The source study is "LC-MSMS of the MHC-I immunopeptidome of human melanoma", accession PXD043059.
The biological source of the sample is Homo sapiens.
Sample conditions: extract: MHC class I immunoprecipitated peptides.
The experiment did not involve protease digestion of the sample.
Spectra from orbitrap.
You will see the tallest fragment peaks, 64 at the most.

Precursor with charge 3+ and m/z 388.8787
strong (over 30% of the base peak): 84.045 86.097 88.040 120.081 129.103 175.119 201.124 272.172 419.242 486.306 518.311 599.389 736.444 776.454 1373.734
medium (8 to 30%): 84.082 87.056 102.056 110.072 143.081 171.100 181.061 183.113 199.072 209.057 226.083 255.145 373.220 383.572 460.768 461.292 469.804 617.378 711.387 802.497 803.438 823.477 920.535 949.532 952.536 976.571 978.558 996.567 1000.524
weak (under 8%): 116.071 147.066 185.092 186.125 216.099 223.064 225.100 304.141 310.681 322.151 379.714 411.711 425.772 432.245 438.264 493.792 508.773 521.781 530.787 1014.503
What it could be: {"NTM[Oxidation]GKVVFPR": "99%"}
Mods: oxidation on M3
Matched intensity: 27%
Backbone bonds with an ion: 7 of 9
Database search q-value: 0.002
Neutral mass: 1163.614 Da
Order taken from the database: N1-T2, G4-K5
Fragment matches: 175.119 is y1, 272.172 is y2, 419.242 is y3, 518.311 is y4, 617.378 is y5, 802.497 is y7, 949.532 is y8, 216.099 is b2, 255.145 is y2-NH3, 199.072 is b2-NH3, 87.056 is a1, 84.082 is imm. K-NH3, 120.081 is imm. F